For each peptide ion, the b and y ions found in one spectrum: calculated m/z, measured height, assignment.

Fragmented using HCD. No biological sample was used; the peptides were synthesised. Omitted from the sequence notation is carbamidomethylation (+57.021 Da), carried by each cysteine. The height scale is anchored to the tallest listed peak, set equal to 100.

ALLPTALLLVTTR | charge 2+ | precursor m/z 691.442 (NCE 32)
175.119 2 "y1"
185.128 36 "b2"
276.167 2 "y2"
298.213 6 "b3"
377.214 7 "y3"
476.283 12 "y4"
496.313 7 "b5"
542.840 39 "y10++"
567.350 3 "b6"
589.367 23 "y5"
599.382 7 "y11++"
680.434 2 "b7"
702.451 26 "y6"
793.518 1 "b8"
815.535 20 "y7"
886.572 23 "y8"
987.620 20 "y9"
1084.672 100 "y10"
1197.757 5 "y11"

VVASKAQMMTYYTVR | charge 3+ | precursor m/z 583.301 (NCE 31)
175.119 10 "y1"
199.144 43 "b2"
274.187 2 "y2"
375.235 20 "y3"
538.298 37 "y4"
684.404 9 "b7"
687.333 3 "b12++"
696.344 35 "y11++"
701.362 40 "y5"
739.860 24 "y12++"
775.379 100 "y13++"
802.409 61 "y6"
815.444 10 "b8"
824.913 26 "y14++"
933.450 41 "y7"
1064.490 41 "y8"
1192.549 42 "y9"
1263.586 48 "y10"

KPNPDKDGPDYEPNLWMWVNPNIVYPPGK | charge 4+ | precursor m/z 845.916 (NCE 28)
226.155 5 "b2"
301.187 13 "y3"
340.198 4 "b3"
398.240 100 "y4"
492.779 14 "y9++"
552.278 3 "b5"
561.303 19 "y5"
614.286 3 "b11++"
622.960 5 "b16+++"
660.372 9 "y6"
678.807 10 "b12++"
728.667 5 "b18+++"
784.355 21 "b14++"
840.897 58 "b15++"
887.499 6 "y8"
933.936 39 "b16++"
984.551 32 "y9"
999.457 48 "b17++"
1064.501 5 "b10"
1077.546 3 "y18++"
1092.496 8 "b18++"
1098.594 25 "y10"
1142.031 9 "b19++"
1197.663 5 "y11"
1199.052 8 "b20++"
1304.600 3 "b22++"
1356.607 7 "b12"
1383.742 5 "y12"
1514.782 2 "y13"
1680.786 2 "b15"

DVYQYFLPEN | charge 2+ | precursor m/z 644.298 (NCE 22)
133.061 39 "y1"
215.103 19 "b2"
359.156 100 "y3"
472.240 35 "y4"
506.225 11 "b4"
669.288 10 "b5"
816.356 21 "b6"
929.440 29 "b7"

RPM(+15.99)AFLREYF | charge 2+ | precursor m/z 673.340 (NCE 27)
166.086 50 "y1"
329.150 53 "y2"
444.747 100 "b7++"
509.269 74 "b8++"
590.800 95 "b9++"
595.289 40 "y9++"
732.386 38 "b6"
1189.571 53 "y9"

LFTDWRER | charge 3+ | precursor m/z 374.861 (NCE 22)
175.119 2 "y1"
230.635 1 "y3++"
261.160 7 "b2"
304.162 1 "y2"
323.675 49 "y4++"
362.207 1 "b3"
381.188 2 "y5++"
431.712 87 "y6++"
477.234 1 "b4"
505.246 100 "y7++"
646.342 1 "y4"
761.369 1 "y5"

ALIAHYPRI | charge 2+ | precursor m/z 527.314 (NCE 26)
132.102 8 "y1"
185.128 40 "b2"
298.213 35 "b3"
343.193 51 "y5++"
369.250 11 "b4"
378.711 60 "y6++"
385.256 33 "y3"
435.253 94 "y7++"
461.767 8 "b8++"
491.795 14 "y8++"
506.309 19 "b5"
548.319 56 "y4"
669.372 10 "b6"
685.378 82 "y5"
756.415 100 "y6"
869.499 44 "y7"

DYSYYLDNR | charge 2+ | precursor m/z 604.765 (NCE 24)
175.119 3 "y1"
279.098 40 "b2"
289.162 14 "y2"
340.672 2 "y5++"
366.130 24 "b3"
404.189 18 "y3"
422.203 2 "y6++"
465.719 4 "y7++"
517.273 35 "y4"
529.193 5 "b4"
547.251 3 "y8++"
680.336 80 "y5"
692.256 3 "b5"
805.340 1 "b6"
843.400 43 "y6"
930.432 100 "y7"

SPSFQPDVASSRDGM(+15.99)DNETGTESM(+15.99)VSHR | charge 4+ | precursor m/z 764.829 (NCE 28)
175.119 43 "y1"
185.092 100 "b2"
200.109 5 "y3++"
272.124 47 "b3"
312.178 11 "y2"
366.677 26 "y6++"
399.210 59 "y3"
419.193 26 "b4"
431.198 11 "y7++"
481.722 13 "y8++"
498.278 35 "y4"
510.232 24 "y9++"
547.251 90 "b5"
560.756 29 "y10++"
625.278 8 "y11++"
630.304 6 "b12++"
645.314 21 "y5"
682.299 15 "y12++"
732.346 63 "y6"
739.812 7 "y13++"
759.331 26 "b7"
766.662 11 "y21+++"
837.355 92 "y23+++"
841.841 8 "y15++"
847.360 18 "b16++"
858.399 19 "b8"
861.388 45 "y7"
904.381 14 "b17++"
958.075 8 "y26+++"
962.436 22 "y8"
968.903 16 "b18++"
1019.457 60 "y9"
1020.921 6 "y18++"
1064.437 14 "y19++"
1099.955 29 "y20++"
1103.500 7 "b11"
1120.505 26 "y10"
1149.490 15 "y21++"
1207.003 9 "y22++"
1255.530 37 "y23++"

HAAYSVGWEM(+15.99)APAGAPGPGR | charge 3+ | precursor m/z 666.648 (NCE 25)
209.103 3 "b2"
242.137 13 "y5++"
280.140 1 "b3"
329.193 2 "y3"
386.215 2 "y4"
390.212 46 "y9++"
425.730 7 "y10++"
436.706 6 "b8++"
443.204 4 "b4"
483.267 32 "y5"
499.248 3 "y11++"
501.227 15 "b9++"
530.236 3 "b5"
554.305 4 "y6"
563.769 2 "y12++"
574.745 24 "b10++"
610.264 10 "b11++"
611.326 18 "y7"
629.304 14 "b6"
658.790 1 "b12++"
682.363 8 "y8"
685.320 2 "y14++"
686.326 16 "b7"
722.819 3 "b14++"
758.338 1 "b15++"
779.416 100 "y9"
850.453 14 "y10"
872.405 17 "b8"
997.488 7 "y11"
1001.448 14 "b9"
1126.531 3 "y12"
1148.483 8 "b10"
1219.520 21 "b11"
1515.669 3 "b15"

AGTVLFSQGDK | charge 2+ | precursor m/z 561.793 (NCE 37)
129.066 8 "b2"
147.113 22 "y1"
230.114 37 "b3"
262.140 6 "y2"
319.161 39 "y3"
329.182 7 "b4"
442.266 2 "b5"
447.220 16 "y4"
534.252 70 "y5"
681.320 99 "y6"
794.404 100 "y7"
893.473 22 "y8"
994.520 3 "y9"
1051.542 3 "y10"